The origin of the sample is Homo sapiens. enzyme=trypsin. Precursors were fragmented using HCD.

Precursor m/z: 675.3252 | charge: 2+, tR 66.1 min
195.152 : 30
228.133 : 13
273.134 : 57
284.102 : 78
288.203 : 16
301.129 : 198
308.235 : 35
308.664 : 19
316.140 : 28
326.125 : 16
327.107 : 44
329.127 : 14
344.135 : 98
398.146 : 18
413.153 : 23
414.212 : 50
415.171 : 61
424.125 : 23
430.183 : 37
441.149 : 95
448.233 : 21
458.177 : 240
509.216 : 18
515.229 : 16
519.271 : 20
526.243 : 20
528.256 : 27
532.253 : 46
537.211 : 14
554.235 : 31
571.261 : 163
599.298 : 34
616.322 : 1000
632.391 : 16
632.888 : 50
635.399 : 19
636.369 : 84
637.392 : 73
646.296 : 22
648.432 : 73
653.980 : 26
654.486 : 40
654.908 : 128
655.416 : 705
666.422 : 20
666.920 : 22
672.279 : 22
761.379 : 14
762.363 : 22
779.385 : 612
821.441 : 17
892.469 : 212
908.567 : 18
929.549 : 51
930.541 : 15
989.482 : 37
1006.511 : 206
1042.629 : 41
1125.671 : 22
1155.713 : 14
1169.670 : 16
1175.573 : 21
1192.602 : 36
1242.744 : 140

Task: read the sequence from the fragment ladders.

The precursor m/z of 675.3252 at charge 2+ translates to a neutral mass of 1348.636 Da.

Start at 19.018 (water plus a proton) and follow the y series from the C-terminus:
y2 288.203: +269.185 = a gap that may be L/I + R (this step gives no order)
y3 448.233: +160.030 = C(+57.02)
y4 519.271: +71.038 = A
y5 616.322: +97.051 = P
y6 779.385: +163.063 = Y
y7 892.469: +113.084 = L/I
y8 1006.511: +114.042 = N
Last y ion to MH+: 343.13 = an open gap

b series, read from the N-terminus, beginning at a proton (1.007):
b ion 344.135: +343.128 = an open gap
b ion 458.177: +114.042 = N
b ion 571.261: +113.084 = L/I

Sequence with mass gaps: [gap 343.128]NLYPAC(cam)[gap 269.185]. L stands for leucine or isoleucine, which have the same mass.

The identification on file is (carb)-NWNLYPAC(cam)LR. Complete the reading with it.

The gap of 343.128 is (carb)-NW, calculated 343.128.
The gap of 269.185 is LR, calculated 269.185.
Calculated mass 1348.635 Da; observed 1348.636 Da.

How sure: 0.99
Identified fragments: {"228.133": "int(NL)", "273.134": "int(WN-CO)", "288.203": "y2", "301.129": "int(WN)", "308.664": "y5^2+", "316.140": "a2", "326.125": "b2-H2O", "327.107": "b2-NH3", "329.127": "int(PAC(cam))", "344.135": "b2", "414.212": "int(WNL)", "430.183": "a3", "441.149": "b3-NH3", "448.233": "y3", "458.177": "b3", "519.271": "y4", "554.235": "b4-NH3", "571.261": "b4", "599.298": "y5-NH3", "616.322": "y5", "762.363": "y6-NH3", "779.385": "y6", "892.469": "y7", "989.482": "y8-NH3", "1006.511": "y8", "1175.573": "y9-NH3"}